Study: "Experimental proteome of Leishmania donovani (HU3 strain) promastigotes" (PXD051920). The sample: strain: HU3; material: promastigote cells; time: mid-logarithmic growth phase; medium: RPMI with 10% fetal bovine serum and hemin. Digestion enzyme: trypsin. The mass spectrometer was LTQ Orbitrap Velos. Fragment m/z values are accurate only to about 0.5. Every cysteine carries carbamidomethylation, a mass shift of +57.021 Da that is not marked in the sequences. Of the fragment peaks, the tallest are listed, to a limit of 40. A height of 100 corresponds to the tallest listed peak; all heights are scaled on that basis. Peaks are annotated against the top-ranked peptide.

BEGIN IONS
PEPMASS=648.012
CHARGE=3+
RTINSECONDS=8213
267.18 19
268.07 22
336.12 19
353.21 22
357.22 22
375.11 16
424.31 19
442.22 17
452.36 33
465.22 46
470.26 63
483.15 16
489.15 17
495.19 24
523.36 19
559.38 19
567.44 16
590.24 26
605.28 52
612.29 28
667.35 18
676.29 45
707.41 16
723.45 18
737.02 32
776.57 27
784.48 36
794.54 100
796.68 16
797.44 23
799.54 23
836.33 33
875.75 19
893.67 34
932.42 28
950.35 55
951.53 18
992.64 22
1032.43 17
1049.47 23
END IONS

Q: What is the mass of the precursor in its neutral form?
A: Take the m/z, subtract 1.00728, multiply what remains by 3, and you get 1941.014 Da.

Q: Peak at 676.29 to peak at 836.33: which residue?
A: The two peaks differ by 160.04; this matches cysteine (C) with carbamidomethylation, residue mass 160.03.

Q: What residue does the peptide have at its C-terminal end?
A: K = lysine.

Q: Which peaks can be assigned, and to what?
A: 268.07 -> b3-H2O; 357.22 -> b4; 452.36 -> b5-H2O; 470.26 -> b5; 567.44 -> b6; 605.28 -> y6; 676.29 -> y7; 723.45 -> b8; 737.02 -> y15++; 794.54 -> b9; 836.33 -> y8; 893.67 -> b10; 932.42 -> y9-H2O; 950.35 -> y9; 951.53 -> y9 isotope; 992.64 -> b11; 1032.43 -> y10-NH3; 1049.47 -> y10

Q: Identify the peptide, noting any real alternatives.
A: VSVALPVGAVVNCADNTGAK
Certainty: secure

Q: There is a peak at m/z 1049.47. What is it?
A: That's y10 at m/z 1049.47, in other words the last 10 residues (VNCADNTGAK), charge 1+.